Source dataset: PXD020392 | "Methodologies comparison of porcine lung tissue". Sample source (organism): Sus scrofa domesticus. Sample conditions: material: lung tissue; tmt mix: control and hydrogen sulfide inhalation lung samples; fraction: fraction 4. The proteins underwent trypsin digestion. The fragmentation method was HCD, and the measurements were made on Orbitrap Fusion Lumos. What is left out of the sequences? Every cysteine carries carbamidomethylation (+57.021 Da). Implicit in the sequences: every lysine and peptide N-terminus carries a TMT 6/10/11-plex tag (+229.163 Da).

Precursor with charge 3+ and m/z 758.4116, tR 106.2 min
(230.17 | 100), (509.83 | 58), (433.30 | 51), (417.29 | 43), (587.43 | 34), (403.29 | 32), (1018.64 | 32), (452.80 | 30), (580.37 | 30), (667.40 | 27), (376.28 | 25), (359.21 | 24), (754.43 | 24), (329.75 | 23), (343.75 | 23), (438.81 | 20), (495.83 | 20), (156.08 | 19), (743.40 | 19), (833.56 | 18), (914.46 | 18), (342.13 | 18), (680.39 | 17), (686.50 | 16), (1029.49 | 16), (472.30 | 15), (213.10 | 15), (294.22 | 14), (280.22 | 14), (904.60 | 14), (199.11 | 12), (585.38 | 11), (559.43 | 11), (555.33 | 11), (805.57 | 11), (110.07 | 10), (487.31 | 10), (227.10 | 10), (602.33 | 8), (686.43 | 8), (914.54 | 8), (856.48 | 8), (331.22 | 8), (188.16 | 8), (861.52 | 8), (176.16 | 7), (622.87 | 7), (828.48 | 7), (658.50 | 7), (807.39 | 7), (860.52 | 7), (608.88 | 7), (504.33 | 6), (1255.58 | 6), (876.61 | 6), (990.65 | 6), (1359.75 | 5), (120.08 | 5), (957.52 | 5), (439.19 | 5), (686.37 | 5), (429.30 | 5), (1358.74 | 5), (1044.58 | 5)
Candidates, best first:
1) KVFANPEDCSSFGK 99%
PTMs: only the fixed ones
Precursor mass error: -0.0 ppm
Bonds covered: 12 of 13
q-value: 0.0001
Precursor neutral mass: 2272.213 Da
Stretches of unproven order: P6-E7
Fragment annotation:
| m/z | ion |
|---|---|
| 120.08 | immonium F |
| 199.11 | PE-CO internal |
| 227.10 | PE internal |
| 230.17 | tag ion |
| 294.22 | b1^2 |
| 342.13 | PED internal |
| 343.75 | b2^2 |
| 376.28 | y1 |
| 417.29 | b3^2 |
| 433.30 | y2 |
| 452.80 | b4^2 |
| 509.83 | b5^2 |
| 559.43 | a1 |
| 580.37 | y3 |
| 587.43 | b1 |
| 622.87 | b7^2 |
| 658.50 | a2 |
| 667.40 | y4 |
| 680.39 | b8^2 |
| 686.50 | b2 |
| 754.43 | y5 |
| 805.57 | a3 |
| 833.56 | b3 |
| 876.61 | a4 |
| 904.60 | b4 |
| 914.46 | y6 |
| 990.65 | a5 |
| 1018.64 | b5 |
| 1029.49 | y7 |
| 1255.58 | y9 |